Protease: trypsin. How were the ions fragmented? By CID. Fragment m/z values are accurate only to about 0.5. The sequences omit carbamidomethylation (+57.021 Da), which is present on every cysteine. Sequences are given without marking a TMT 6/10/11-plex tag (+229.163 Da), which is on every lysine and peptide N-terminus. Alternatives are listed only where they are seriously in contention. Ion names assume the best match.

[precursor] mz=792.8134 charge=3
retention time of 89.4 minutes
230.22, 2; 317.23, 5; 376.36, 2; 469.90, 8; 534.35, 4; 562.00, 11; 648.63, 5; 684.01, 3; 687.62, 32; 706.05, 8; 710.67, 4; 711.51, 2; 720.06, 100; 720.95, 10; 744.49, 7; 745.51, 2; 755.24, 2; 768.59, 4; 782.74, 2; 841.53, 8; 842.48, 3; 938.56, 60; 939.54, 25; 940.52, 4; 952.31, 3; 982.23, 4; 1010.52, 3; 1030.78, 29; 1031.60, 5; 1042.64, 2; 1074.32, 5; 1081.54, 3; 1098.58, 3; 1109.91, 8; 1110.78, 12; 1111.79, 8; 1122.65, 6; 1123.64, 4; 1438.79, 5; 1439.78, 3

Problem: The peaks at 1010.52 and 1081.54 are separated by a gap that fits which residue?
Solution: The observed gap, 71.02, agrees with the residue mass of alanine (A), 71.04.

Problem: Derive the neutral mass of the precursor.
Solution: 2375.418 Da, calculated as (m/z − 1.00728) × 3.

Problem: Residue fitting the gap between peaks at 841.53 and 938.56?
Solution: The gap comes to 97.03. The residue that fits is proline (P), residue mass 97.05.

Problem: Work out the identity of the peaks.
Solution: 317.23 = b1 | 376.36 = y1 | 469.90 = y7^2 | 534.35 = y3 | 648.63 = y8^2 | 684.01 = y9^2 | 687.62 = y18^3 | 744.49 = y5 | 745.51 = y5 M+1 | 755.24 = y11^2 | 768.59 = b13^2 | 841.53 = y6 | 842.48 = y6 M+1 | 938.56 = y7 | 982.23 = y17^2 | 1010.52 = b10 | 1030.78 = y18^2 | 1081.54 = b11 | 1438.79 = b12 | 1439.78 = b12 M+1

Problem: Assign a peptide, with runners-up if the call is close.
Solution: SPPGAAASAAAKPPPLSAK (99%)